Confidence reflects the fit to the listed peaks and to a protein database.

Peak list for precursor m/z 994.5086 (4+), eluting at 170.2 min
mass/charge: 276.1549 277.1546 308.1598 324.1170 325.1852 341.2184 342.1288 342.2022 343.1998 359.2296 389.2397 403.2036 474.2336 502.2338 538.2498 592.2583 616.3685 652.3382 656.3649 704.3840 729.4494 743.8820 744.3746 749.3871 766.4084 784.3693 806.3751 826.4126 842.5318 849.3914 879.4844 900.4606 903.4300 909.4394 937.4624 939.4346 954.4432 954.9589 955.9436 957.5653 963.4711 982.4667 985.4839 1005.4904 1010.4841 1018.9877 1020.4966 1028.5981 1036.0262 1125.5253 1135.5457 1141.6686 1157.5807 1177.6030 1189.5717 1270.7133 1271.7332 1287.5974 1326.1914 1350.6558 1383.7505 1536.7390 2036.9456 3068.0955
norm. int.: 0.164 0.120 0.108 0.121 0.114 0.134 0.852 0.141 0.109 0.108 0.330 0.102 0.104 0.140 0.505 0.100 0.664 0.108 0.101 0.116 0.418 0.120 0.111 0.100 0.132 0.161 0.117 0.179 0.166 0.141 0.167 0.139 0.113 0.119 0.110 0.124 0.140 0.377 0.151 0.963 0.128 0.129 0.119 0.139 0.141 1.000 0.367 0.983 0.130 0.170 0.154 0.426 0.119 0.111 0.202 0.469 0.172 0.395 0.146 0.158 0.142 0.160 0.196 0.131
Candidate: LLDC(cam)PQVQC(cam)VHPYVAQQPDELTLELADILNILEK [probable, 90%]
Chemical formula: C176H284N44O56S2; Share of listed intensity explained: 55%; Bonds covered: 13 of 33; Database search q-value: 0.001; From protein: Ephexin-1 (Ngef, Q8CHT1); Order not shown by the fragments: L1-D3, P5-V7, Q8-Q16, P18-L23, E24-L25, N30-I31, E33-K34
Assignments:
276.1549	y2
389.2397	y3
616.3685	y5
729.4494	y6
842.5318	y7
957.5653	y8
1028.5981	y9
1270.7133	y11
342.2022	b3
502.2338	b4
826.4126	b7
954.9589	b16++
2036.9456	b17
1018.9877	b17++
1010.4841	b17-NH3++
1287.5974	b22-H2O++
324.1170	int PDE-H2O
325.1852	int PQV
341.2184	int ILN
342.1288	int PDE

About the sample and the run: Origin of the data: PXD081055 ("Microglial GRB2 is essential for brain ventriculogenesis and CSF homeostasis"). The sample was taken from Mus musculus. The study asks how loss of the adaptor protein GRB2 in microglia affects brain development and cerebrospinal fluid homeostasis. Whole brains from control (Grb2 fl/fl) mice and hydrocephalic mice with microglia-specific Grb2 deletion (Cx3cr1-Cre Grb2 fl/fl) were compared by label-free proteomics. Experimental condition: material: whole brain; genotype: wild type (Grb2 fl/fl control). Cleaved with trypsin. Setup: Q Exactive Plus, HCD.